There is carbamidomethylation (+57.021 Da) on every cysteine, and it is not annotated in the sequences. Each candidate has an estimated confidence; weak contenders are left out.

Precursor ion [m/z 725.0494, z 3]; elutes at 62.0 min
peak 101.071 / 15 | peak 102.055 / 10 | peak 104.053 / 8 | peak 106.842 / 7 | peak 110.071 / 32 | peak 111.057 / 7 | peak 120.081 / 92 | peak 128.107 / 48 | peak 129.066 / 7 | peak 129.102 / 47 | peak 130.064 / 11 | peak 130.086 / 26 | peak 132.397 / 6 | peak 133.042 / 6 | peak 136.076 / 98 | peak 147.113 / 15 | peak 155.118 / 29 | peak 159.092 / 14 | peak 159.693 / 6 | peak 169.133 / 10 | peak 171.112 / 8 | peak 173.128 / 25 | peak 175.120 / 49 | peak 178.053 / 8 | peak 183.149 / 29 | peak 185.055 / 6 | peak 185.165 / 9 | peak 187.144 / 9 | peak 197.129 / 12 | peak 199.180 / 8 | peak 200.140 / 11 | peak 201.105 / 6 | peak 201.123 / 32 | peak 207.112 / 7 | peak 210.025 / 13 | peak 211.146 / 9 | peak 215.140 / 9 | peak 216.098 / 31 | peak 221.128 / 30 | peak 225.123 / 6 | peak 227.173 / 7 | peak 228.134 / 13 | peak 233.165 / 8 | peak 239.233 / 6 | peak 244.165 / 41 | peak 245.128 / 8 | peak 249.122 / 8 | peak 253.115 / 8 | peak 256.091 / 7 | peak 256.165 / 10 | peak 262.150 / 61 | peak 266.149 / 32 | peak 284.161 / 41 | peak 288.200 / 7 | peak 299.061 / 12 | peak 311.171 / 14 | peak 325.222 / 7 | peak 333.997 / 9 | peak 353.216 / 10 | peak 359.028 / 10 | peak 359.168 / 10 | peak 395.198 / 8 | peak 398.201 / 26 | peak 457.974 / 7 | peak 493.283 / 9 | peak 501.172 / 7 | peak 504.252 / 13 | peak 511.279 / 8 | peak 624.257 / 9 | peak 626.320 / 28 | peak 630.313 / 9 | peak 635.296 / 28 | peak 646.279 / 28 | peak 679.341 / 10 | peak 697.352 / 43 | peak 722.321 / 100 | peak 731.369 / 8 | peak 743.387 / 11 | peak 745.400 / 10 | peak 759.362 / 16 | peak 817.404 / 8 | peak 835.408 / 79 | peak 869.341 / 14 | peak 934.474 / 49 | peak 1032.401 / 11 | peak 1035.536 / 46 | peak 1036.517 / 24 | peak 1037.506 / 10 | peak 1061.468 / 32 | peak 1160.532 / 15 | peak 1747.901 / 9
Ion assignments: 175.12: y(1) +R; 504.25: y(4) +QSN; 635.30: y(5) +M; 722.32: y(6) +S; 835.41: y(7) +L; 934.47: y(8) +V; 1035.54: y(9) +T; 284.16: b(2) +(ac)-LQ; 398.20: b(3) +N; 511.28: b(4) +L; 626.32: b(5) +D; 697.35: b(6) +A; 359.17: y(3)-NH3; 817.40: y(7)-H2O; 266.15: b(2)-H2O; 493.28: b(4)-H2O; 679.34: b(6)-H2O; 128.11: a(1); 256.17: a(2); 101.07: Q immonium; 104.05: M immonium
Suggested sequence: (ac)-LQNLDALTNLTVLSMQSNR (confidence 0.98)
Mods: acetylation on the N-terminus; Calculated monoisotopic mass: 2172.1209 Da; Error: +2.5 ppm; Cleavages seen: 12 of 18; Protein: Protein phosphatase 1 regulatory subunit 7 (PPP1R7, Q15435); Protein positions: 223-241; Organism: Homo sapiens; Neutral mass: 2172.126 Da; Residues whose order the peaks leave open: L1-Q2, L7-L10, Q16-N18

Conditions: The sample comes from Homo sapiens. Experimental condition: material: ejaculated spermatozoa. The protease here was trypsin. The data were collected using HCD fragmentation.